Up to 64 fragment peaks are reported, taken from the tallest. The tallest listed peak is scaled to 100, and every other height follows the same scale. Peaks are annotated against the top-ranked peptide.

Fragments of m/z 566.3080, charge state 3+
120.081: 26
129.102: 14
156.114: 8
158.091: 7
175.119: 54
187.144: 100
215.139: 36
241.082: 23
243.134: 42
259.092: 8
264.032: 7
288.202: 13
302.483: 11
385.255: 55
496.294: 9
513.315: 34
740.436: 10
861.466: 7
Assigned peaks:
175.119  y1
288.202  y2
385.255  y3
513.315  y4
740.436  y6
215.139  b2
158.091  y1-NH3
187.144  a2
241.082  internal-EE-H2O
243.134  internal-LE
259.092  internal-EE
Call: TILELEEENIQPLR
Confidence: 90%
Theoretical neutral mass: 1695.9043 Da
Precursor error: -1.3 ppm
Intensity explained: 82%
Backbone bonds with an ion: 6 of 13
Precursor neutral mass: 1695.902 Da

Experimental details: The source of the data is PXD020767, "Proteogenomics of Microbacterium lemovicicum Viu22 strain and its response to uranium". The sample derives from Microbacterium sp. LEw-1055. Recorded for this sample: strain: Viu22. Enzymatic digestion was performed using trypsin. The experiment used Q Exactive HF as its mass spectrometer.